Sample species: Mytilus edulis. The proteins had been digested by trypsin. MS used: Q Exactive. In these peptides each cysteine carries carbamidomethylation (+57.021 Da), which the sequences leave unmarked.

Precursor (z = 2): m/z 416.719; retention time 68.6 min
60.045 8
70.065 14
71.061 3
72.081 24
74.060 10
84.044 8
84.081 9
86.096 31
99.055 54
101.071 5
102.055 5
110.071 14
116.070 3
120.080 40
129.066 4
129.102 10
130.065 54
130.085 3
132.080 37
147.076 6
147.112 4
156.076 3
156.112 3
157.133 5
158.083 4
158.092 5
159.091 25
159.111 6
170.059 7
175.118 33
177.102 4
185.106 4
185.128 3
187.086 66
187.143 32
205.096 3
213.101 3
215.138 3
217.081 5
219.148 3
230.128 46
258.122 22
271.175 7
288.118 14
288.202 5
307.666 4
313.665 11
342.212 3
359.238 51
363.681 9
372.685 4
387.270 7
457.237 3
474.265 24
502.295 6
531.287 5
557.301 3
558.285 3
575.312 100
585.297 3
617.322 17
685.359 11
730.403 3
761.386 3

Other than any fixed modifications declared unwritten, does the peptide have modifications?
No, nothing to report.

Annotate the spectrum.
175.118 y1 +R | 288.202 y2 +I | 359.238 y3 +A | 474.265 y4 +D | 575.312 y5 +T | 761.386 y6 +W | 258.122 b2 +AW | 158.092 y1-NH3 | 271.175 y2-NH3 | 342.212 y3-NH3 | 457.237 y4-NH3 | 557.301 y5-H2O | 558.285 y5-NH3 | 372.685 y6-NH3++ | 230.128 a2 | 288.118 internal TDA | 74.060 imm. T | 86.096 imm. L/I | 159.091 imm. W

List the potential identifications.
  AWTDAIR 0.99